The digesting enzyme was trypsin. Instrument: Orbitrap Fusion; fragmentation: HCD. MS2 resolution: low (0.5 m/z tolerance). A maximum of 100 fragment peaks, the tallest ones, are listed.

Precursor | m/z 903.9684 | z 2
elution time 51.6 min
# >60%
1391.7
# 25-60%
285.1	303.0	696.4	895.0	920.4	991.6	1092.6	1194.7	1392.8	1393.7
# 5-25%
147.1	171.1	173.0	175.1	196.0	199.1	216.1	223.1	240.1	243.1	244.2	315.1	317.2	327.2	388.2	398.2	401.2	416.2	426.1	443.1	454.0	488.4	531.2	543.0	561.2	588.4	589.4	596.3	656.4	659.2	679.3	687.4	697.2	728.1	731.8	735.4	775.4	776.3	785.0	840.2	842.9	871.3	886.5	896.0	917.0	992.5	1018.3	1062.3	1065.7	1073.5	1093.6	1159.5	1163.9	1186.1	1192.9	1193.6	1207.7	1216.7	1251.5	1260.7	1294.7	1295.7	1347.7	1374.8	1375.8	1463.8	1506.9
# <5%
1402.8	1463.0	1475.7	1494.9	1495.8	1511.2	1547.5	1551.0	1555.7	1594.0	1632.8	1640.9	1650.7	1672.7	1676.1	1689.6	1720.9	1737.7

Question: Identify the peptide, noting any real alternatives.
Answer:
- IGSSAPTTTAANSSLMGIK, probability 0.99

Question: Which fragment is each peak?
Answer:
mz,ion
147.1,y(1)
561.2,y(5)
735.4,y(7)
920.4,y(9)
991.6,y(10)
1092.6,y(11)
1193.6,y(12)
1294.7,y(13)
1391.7,y(14)
696.4,y(14)++
1463.0,y(15)
731.8,y(15)++
775.4,y(16)++
171.1,b(2)
416.2,b(5)
1159.5,b(13)
243.1,y(2)-NH3
240.1,b(3)-H2O
327.2,b(4)-H2O
398.2,b(5)-H2O
596.3,b(7)-H2O
388.2,a(5)
317.2,y(3) or a(4)
687.4,a(8) or y(14)-H2O++
895.0,parent-H2O++
992.5,y(10) M+1
1093.6,y(11) M+1
1295.7,y(13) M+1
1392.8,y(14) M+1